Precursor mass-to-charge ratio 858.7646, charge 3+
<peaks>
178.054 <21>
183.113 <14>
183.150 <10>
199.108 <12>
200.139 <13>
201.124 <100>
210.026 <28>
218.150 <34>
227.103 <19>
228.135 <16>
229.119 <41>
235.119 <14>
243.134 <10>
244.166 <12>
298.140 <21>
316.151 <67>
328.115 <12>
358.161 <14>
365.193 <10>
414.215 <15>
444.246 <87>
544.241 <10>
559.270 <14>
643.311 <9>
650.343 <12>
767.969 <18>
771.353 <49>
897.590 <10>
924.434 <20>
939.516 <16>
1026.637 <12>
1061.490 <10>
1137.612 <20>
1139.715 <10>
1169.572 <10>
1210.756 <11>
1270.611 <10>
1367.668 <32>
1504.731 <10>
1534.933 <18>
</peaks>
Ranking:
1. SIDLEWVQVHPTGLVEPDDPEAK: 90%
Molecular formula: C115H176N28O39 | Theoretical neutral mass: 2573.2649 Da | Mass error: +2.7 ppm | Cleavages seen: 10 of 22 | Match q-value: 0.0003 | Observed mass: 2573.272 Da
Annotated peaks:
y2: 218.150
y4: 444.246
y5: 559.270
y7: 771.353
y11: 1169.572
y12: 1270.611
y13: 1367.668
y14: 1504.731
b2: 201.124
b3: 316.151
y2-H2O: 200.139
b2-H2O: 183.113
b3-H2O: 298.140
internal PT: 199.108
internal EP: 227.103
internal VQ: 228.135
internal ID: 229.119
internal HP: 235.119
internal LE: 243.134
internal PDD: 328.115
internal DLE: 358.161
internal QVH: 365.193
internal WVQ: 414.215
internal DLEW: 544.241

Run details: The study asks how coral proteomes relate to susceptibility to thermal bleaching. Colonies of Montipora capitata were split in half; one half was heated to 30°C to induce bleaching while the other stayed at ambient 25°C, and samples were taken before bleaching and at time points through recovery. The sample: organism: Montipora capitata; material: coral tissue and skeletal matrix. Proteins were proteolysed with trypsin. The spectra come from Q Exactive, and fragmentation was by HCD.